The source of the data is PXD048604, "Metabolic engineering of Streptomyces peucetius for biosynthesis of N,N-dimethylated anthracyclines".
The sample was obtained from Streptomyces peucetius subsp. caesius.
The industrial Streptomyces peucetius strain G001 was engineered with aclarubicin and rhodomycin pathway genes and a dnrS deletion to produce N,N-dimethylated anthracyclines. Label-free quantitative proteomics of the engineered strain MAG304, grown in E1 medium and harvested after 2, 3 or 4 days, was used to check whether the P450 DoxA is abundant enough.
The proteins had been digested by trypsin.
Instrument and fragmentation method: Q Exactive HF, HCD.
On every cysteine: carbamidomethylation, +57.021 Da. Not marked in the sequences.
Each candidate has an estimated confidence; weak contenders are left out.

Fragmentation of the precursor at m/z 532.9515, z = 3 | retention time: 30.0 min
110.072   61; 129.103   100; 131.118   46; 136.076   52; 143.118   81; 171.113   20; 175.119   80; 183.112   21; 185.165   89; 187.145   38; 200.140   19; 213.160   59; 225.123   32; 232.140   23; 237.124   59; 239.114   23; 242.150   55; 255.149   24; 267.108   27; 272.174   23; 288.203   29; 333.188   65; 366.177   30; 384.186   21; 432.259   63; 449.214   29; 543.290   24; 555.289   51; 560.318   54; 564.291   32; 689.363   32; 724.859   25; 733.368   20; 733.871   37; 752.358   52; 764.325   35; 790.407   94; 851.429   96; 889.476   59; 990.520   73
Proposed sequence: IQVEHTVTEQVTGR, firm
Modified residues: none | Formula: C67H113N21O24 | Theoretical neutral mass: 1595.8267 Da | Share of listed intensity explained: 50% | Species: Streptomyces peucetius
What each peak is:
110.072   61 = Imm-H; 129.103   100 = n/a; 131.118   46 = n/a; 136.076   52 = n/a; 143.118   81 = n/a; 171.113   20 = n/a; 175.119   80 = y1; 183.112   21 = n/a; 185.165   89 = n/a; 187.145   38 = n/a; 200.140   19 = n/a; 213.160   59 = n/a; 225.123   32 = b2-NH3; 232.140   23 = y2; 237.124   59 = n/a; 239.114   23 = int(HT); 242.150   55 = b2; 255.149   24 = n/a; 267.108   27 = int(EH); 272.174   23 = n/a; 288.203   29 = n/a; 333.188   65 = y3; 366.177   30 = int(VEH); 384.186   21 = n/a; 432.259   63 = y4; 449.214   29 = n/a; 543.290   24 = y5-NH3; 555.289   51 = y10-H2O^2; 560.318   54 = y5; 564.291   32 = y10^2; 689.363   32 = y6; 724.859   25 = n/a; 733.368   20 = y13-H2O^2; 733.871   37 = y13-NH3^2; 752.358   52 = n/a; 764.325   35 = n/a; 790.407   94 = y7; 851.429   96 = n/a; 889.476   59 = y8; 990.520   73 = y9